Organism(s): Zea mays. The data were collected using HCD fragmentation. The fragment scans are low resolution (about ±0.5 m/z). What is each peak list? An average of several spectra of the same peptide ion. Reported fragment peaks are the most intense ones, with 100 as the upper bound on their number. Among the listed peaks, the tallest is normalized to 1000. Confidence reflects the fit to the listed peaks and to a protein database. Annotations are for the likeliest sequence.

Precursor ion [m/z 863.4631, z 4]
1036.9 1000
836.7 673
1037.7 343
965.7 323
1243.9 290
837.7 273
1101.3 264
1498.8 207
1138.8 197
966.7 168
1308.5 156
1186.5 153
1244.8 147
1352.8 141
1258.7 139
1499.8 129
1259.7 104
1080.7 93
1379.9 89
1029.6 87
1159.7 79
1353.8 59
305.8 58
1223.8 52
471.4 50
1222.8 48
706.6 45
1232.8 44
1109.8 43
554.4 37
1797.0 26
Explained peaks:
1498.8,y12
1036.9,y17 2+
1101.3,y18 2+
1186.5,y20 2+
1243.9,y21 2+
1308.5,y22 2+
305.8,b5 2+
836.7,b7
965.7,b8
1080.7,b9
1379.9,b12
706.6,b6-NH3
1232.8,b11-H2O
1109.8,a10
1222.8,a11
837.7,b7 13C
966.7,b8 13C
1499.8,y12 13C
Candidates, best first: {"RLINLLLEN[Deamidated]GIEPYVTIFHWDVPQALEEK": "60%", "RLINLLLENGIEPYVTIFHWDVPQ[Deamidated]ALEEK": "25%"}
Same sequence; the site is what is uncertain.
Taxon: Zea mays